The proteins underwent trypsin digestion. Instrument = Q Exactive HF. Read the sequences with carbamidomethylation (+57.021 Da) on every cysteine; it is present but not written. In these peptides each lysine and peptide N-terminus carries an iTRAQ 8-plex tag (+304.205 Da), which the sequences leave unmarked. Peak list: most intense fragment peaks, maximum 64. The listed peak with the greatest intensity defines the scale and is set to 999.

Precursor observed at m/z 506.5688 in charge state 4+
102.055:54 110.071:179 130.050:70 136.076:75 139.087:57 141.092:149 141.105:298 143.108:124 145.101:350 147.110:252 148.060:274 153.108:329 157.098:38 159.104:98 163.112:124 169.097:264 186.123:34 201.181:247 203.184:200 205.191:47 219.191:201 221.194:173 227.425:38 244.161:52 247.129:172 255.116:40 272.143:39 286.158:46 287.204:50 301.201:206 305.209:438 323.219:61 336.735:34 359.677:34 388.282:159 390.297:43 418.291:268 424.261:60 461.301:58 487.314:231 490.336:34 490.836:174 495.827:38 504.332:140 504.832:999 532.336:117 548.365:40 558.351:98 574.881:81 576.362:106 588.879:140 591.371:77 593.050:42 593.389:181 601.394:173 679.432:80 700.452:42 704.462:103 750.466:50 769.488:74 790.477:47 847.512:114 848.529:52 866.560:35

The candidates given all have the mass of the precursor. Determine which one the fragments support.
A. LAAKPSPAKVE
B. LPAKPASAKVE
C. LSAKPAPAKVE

LSAKPAPAKVE, option C. Counting the matched b and y ions gives 9 for A, 6 for B and 11 for C.

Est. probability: 99%
Annotation:
* 504.832 = b4 2+
* 305.209 = tag ion
* 148.060 = y1
* 418.291 = b1
* 487.314 = b2-H2O
* 601.394 = int(AKP)
* 247.129 = y2
* 588.879 = b6 2+
* 847.512 = y5
* 576.362 = b3
* 558.351 = b3-H2O
* 679.432 = y3
* 591.371 = int(SAK)
* 769.488 = int(PAPAK)
* 130.050 = y1-H2O
* 424.261 = y5 2+
* 102.055 = immonium E
* 750.466 = y4
* 390.297 = a1
* 593.050 = b9 3+
* 548.365 = a3
* 495.827 = b4-H2O 2+